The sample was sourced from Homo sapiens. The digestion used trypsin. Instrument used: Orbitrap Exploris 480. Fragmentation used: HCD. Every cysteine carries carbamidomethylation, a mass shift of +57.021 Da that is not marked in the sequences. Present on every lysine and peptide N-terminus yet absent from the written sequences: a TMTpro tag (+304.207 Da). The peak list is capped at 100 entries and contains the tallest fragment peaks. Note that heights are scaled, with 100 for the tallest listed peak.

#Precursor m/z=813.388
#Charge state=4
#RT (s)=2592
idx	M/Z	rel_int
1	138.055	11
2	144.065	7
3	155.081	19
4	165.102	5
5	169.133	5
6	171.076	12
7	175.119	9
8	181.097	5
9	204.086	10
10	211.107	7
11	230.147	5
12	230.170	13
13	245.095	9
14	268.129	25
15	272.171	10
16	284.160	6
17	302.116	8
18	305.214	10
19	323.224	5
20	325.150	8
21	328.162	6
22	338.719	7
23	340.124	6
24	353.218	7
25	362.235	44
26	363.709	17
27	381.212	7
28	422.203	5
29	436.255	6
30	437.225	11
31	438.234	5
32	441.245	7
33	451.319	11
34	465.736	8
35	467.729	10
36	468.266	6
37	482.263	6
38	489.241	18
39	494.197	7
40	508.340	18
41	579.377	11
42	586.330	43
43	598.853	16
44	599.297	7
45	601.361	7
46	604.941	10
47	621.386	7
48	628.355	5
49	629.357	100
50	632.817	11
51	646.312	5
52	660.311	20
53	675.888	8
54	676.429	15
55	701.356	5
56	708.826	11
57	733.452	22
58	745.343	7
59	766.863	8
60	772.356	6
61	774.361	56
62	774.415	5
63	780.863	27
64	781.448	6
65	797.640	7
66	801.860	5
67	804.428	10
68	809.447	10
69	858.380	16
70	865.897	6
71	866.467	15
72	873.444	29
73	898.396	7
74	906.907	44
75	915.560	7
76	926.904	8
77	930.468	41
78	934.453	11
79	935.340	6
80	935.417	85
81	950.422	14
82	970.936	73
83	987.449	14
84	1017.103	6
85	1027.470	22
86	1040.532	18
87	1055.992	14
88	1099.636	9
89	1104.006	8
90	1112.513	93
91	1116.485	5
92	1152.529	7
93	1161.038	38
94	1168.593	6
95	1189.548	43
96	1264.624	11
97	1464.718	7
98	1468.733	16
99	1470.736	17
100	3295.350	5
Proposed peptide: GPP[Oxidation]GPM[Oxidation]GPP[Oxidation]GLAGPP[Oxidation]GESGREGAP[Oxidation]GAEGSP[Oxidation]GR
Probability correct: 70%
Close rivals: none found
Measured neutral mass: 3249.523 Da
Fragment annotation:
629.357,b4
1112.513,y24 2+
935.417,y20 2+
970.936,y21 2+
774.361,y25 3+
906.907,y19 2+
362.235,b1
1189.548,y26 2+
930.468,b7
873.444,b6
268.129,internal PP[Oxidation]G
1027.470,y22 2+
155.081,internal GP
489.241,y5
858.380,y18 2+
866.467,b7-CH4SO
1055.992,y23 2+
987.449,y11
171.076,internal P[Oxidation]G
708.826,y15 2+
305.214,whole tag
809.447,b6-CH4SO
604.941,y19 3+
245.095,internal PM[Oxidation]
175.119,y1
1104.006,y24-NH3 2+
926.904,y20-NH3 2+
325.150,internal GPP[Oxidation]G
302.116,internal GPM[Oxidation]
381.212,internal PP[Oxidation]GL
898.396,y19-NH3 2+
211.107,internal PP[Oxidation]
601.361,a4
328.162,y3-NH3
284.160,internal P[Oxidation]GL
801.860,y17 2+
1116.485,y12